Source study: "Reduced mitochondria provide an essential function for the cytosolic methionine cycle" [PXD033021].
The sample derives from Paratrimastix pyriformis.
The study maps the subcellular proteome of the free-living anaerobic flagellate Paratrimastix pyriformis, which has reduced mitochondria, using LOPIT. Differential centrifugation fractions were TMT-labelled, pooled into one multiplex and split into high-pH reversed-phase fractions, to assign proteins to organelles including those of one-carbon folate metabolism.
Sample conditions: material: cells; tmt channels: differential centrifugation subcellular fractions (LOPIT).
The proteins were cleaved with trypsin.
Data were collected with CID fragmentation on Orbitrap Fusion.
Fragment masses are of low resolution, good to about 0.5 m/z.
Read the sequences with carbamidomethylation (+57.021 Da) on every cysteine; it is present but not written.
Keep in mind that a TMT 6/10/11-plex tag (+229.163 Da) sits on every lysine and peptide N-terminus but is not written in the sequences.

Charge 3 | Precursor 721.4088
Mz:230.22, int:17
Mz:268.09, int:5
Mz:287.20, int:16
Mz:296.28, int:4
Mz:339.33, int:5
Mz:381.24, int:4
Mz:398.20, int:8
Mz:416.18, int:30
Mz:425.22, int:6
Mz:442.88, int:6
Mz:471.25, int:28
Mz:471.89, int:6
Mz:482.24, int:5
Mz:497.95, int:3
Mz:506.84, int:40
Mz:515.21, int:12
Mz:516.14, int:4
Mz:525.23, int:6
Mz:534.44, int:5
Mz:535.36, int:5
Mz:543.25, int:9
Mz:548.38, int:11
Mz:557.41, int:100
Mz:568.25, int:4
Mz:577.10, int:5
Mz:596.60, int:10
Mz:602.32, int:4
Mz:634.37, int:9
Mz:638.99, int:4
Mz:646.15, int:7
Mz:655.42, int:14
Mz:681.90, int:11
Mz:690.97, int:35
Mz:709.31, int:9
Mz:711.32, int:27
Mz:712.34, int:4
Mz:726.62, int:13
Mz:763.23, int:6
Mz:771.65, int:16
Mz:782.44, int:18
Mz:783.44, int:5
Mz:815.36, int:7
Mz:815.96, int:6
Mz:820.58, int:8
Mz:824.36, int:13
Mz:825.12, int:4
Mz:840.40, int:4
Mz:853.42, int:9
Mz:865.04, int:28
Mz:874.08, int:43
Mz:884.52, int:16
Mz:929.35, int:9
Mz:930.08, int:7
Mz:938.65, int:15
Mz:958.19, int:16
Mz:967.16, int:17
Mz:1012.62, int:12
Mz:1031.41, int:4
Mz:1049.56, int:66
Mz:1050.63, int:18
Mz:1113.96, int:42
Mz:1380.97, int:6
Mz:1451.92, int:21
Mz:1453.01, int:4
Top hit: VMTPILGATPVAAPVVEGPN
Estimated confidence: secure
PTMs: only the fixed ones
Monoisotopic mass: 2161.2020 Da
Intensity explained: 72%
Backbone bonds with an ion: 10 of 19
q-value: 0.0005
Protein: Narbonolide/10-deoxymethynolide synthase PikA1 (PAPYR_8948, A0ABQ8U9J5)
Measured neutral mass: 2161.205 Da
Specificity: one end was not made by the enzyme
Order not shown by the fragments: V1-L6, G7-A8, P10-V11, P14-V15, P19-N20
Peak annotations: 230.22 y2, 287.20 y3, 398.20 y4-H2O, 416.18 y4, 506.84 b8++, 515.21 y5, 516.14 y5 isotope, 543.25 b3-H2O, 557.41 b9++, 602.32 y13-H2O++, 655.42 b11++, 681.90 b12-H2O++, 690.97 b12++, 711.32 y7, 712.34 y7 isotope, 726.62 b13++, 782.44 y8, 783.44 y8 isotope, 824.36 b15++, 853.42 y9, 865.04 b16-H2O++, 874.08 b16++, 884.52 b6, 938.65 b17++, 958.19 b18-H2O++, 967.16 b18++, 1012.62 b8, 1049.56 y11, 1050.63 y11 isotope, 1380.97 b12, 1451.92 b13, 1453.01 b13 isotope